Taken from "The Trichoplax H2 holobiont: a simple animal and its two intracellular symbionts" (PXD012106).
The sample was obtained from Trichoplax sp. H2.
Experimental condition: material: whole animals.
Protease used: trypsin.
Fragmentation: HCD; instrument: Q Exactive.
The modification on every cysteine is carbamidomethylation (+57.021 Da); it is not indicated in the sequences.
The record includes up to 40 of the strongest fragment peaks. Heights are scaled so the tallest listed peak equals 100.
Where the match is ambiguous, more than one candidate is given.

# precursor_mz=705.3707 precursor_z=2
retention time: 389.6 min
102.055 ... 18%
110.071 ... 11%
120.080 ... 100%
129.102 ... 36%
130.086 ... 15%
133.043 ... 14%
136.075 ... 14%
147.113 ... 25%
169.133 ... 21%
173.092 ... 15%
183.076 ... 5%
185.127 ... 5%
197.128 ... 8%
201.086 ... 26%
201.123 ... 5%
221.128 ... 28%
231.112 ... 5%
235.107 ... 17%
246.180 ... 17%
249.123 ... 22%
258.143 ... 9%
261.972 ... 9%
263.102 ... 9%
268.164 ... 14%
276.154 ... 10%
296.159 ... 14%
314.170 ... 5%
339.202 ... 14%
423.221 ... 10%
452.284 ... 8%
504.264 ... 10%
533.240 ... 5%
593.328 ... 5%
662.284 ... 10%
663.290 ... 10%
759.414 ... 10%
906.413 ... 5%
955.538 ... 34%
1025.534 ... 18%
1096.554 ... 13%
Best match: EALATSLMGLFEK, almost certain
Mods: none | Formula: C63H104N14O20S | Monoisotopic mass: 1408.7272 Da | Precursor mass error: -0.3 ppm | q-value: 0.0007 | From protein: Rab GDP dissociation inhibitor (TRIADDRAFT_35792, B3RUT3) | Residues: 124-136 | Precursor neutral mass: 1408.727 Da | Stretches of unproven order: E1-A2, T5-M8, G9-L10
Annotated peaks:
120.080: Imm-F
129.102: y(1)-H2O
201.086: b(2)
147.113: y(1)
1025.534: y(9)
102.055: a(1)
130.086: y(1)-NH3
173.092: a(2)
296.159: b(3)-H2O
276.154: y(2)
504.264: y(9)-H2O 2+
423.221: y(3)
258.143: y(2)-H2O
185.127: AL internal
201.123: SL internal
593.328: y(5)
314.170: b(3)
183.076: b(2)-H2O